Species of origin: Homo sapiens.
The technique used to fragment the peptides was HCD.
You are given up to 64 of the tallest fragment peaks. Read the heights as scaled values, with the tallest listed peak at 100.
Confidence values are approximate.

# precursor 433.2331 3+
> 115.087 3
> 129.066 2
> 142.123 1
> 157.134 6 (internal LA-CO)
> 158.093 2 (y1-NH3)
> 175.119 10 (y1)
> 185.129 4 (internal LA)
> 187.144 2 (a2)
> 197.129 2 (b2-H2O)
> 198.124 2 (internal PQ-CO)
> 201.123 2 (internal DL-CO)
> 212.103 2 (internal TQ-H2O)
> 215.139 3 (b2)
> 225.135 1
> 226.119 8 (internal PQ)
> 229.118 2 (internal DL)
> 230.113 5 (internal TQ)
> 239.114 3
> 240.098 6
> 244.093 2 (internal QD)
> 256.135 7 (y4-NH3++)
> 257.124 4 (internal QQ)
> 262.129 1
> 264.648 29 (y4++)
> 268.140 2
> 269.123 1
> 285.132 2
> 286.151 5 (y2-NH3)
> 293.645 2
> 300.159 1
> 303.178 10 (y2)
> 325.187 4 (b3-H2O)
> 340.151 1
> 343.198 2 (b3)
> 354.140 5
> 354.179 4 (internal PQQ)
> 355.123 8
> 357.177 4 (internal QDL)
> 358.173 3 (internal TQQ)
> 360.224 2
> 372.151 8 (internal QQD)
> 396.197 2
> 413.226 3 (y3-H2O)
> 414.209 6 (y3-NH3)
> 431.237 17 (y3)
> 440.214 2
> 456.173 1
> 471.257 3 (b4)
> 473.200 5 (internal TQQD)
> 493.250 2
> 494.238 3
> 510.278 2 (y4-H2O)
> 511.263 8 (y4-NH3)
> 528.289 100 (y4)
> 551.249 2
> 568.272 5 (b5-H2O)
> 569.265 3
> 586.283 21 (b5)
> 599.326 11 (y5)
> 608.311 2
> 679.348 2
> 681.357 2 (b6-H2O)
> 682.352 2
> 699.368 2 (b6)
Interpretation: ITQQDLAPQQR - confident, 99%
Formula: C54H92N18O19 | Theoretical neutral mass: 1296.6786 Da | Precursor mass error: -0.9 ppm | Explained intensity: 83% | Backbone bonds with an ion: 9 of 10 | From protein: Tumor necrosis factor receptor superfamily member 10B (TNFRSF10B, O14763) | Organism: Homo sapiens | Residues whose order the peaks leave open: I1-T2